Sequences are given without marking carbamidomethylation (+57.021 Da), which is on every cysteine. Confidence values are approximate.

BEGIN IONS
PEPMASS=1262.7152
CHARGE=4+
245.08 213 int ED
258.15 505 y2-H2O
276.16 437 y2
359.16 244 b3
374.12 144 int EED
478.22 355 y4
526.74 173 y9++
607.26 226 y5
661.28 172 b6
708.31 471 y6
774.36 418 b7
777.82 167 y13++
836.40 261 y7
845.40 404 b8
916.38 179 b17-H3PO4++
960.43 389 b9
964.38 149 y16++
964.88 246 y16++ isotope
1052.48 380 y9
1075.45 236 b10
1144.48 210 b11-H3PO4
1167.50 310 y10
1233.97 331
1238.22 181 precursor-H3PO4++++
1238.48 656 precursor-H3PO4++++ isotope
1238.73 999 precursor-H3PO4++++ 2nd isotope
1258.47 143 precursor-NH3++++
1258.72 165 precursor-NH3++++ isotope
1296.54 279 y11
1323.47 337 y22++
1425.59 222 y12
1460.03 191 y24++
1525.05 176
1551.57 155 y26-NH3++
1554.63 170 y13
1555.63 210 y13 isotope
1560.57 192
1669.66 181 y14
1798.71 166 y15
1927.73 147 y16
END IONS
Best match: KDDSQSLADDS[Phospho]GKEEEDAECIDDDEEDEEDEEEDSEKTESDEK, probability 99%
Molecular formula: C191H292N49O107PS
Matched intensity: 94%
Cleavages seen: 21 of 42

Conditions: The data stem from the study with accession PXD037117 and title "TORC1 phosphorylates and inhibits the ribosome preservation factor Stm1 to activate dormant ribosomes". Organisms in this study: Saccharomyces cerevisiae and Homo sapiens. Spectra from Orbitrap Fusion Lumos.